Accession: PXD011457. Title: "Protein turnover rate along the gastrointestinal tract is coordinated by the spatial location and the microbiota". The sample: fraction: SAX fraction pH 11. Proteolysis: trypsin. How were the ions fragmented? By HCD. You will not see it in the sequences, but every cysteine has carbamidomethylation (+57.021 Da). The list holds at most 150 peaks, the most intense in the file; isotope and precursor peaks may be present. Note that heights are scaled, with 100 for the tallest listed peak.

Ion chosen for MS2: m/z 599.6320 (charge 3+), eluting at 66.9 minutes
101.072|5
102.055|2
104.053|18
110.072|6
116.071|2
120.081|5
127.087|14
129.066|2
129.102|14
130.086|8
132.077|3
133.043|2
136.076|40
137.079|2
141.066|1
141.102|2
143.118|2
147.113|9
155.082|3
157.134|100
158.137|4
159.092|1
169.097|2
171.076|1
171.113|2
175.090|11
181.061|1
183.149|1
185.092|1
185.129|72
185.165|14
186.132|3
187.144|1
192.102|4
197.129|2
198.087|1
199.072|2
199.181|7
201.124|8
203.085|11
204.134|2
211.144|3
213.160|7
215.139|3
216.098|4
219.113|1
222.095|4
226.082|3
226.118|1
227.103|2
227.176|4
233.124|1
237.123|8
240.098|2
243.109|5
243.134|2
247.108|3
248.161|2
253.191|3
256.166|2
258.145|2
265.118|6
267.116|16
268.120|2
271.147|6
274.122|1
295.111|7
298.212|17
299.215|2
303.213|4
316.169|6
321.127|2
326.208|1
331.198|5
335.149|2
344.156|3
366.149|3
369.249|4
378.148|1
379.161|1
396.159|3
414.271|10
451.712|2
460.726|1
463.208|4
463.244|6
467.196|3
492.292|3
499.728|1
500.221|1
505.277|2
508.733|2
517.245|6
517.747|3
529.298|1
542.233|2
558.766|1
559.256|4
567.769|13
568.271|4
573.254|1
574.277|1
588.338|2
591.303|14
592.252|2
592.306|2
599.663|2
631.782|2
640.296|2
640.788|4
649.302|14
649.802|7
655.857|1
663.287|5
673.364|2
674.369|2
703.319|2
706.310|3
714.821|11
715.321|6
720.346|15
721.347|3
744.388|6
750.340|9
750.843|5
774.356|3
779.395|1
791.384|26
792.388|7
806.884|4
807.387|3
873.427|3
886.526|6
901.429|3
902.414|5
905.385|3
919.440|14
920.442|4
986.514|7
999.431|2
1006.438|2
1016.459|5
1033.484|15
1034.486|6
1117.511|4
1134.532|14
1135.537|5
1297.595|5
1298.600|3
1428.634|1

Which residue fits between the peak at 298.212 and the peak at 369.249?
The two peaks differ by 71.037; this matches alanine (A), residue mass 71.037.

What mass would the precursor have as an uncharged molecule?
Using (m/z − 1.00728) × 3, the mass is 1795.874 Da.

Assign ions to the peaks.
ion	m/z
y(1)+ +K	147.11
y(2)+ +R	303.21
y(3)+ +C	463.24
y(4)+ +Q	591.30
y(5)+ +E	720.35
y(6)+ +A	791.38
y(7)+ +Q	919.44
y(8)+ +N	1033.48
y(8)++	517.25
y(9)+ +T	1134.53
y(9)++	567.77
y(10)+ +Y	1297.60
y(10)++	649.30
y(11)+ +M	1428.63
y(11)++	714.82
y(12)++ +A	750.34
y(13)++ +L	806.88
b(2)+ +AL	185.13
b(3)+ +L	298.21
b(4)+ +A	369.25
y(1)-H2O+	129.10
y(1)-NH3+	130.09
y(4)-NH3+	574.28
y(5)-NH3+	703.32
y(6)-NH3+	774.36
y(7)-H2O+	901.43
y(7)-NH3+	902.41
y(7)-NH3++	451.71
y(8)-NH3+	1016.46
y(8)-NH3++	508.73
y(9)-NH3+	1117.51
y(9)-H2O++	558.77
y(9)-NH3++	559.26
y(10)-H2O++	640.30
y(10)-NH3++	640.79
y(11)-NH3++	706.31
a(2)+	157.13
AM-CO internal	175.09
TN-H2O internal	198.09
LL-CO internal	199.18
AM internal	203.09
TN internal	216.10
LL internal	227.18
YT-CO internal	237.12
NQ internal	243.11
YT-H2O internal	247.11
YT internal	265.12
MY-CO internal	267.12
MY internal	295.11
LAM internal	316.17
TNQ internal	344.16
AMY internal	366.15
MYT-H2O internal	378.15
YTN internal	379.16
MYT internal	396.16
AMYT internal	467.20
immonium Q	101.07
immonium E	102.06
immonium M	104.05
immonium C(cam)	133.04
immonium Y	136.08
immonium Y isotope	137.08
a(2)+ isotope	158.14
b(2)+ isotope	186.13
MY-CO internal isotope	268.12
b(3)+ isotope	299.22
y(8)++ isotope	517.75
y(9)++ isotope	568.27
y(4)+ isotope	592.31
y(10)++ isotope	649.80
y(11)++ isotope	715.32
y(5)+ isotope	721.35
y(12)++ isotope	750.84
y(6)+ isotope	792.39
y(13)++ isotope	807.39
y(7)+ isotope	920.44
y(8)+ isotope	1034.49
y(9)+ isotope	1135.54
y(10)+ isotope	1298.60

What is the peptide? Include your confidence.
ALLAMYTNQAEQCRK (high, 99%)

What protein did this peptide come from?
Signal recognition particle subunit SRP72 (Srp72, F8VQC1), residues 311 to 325.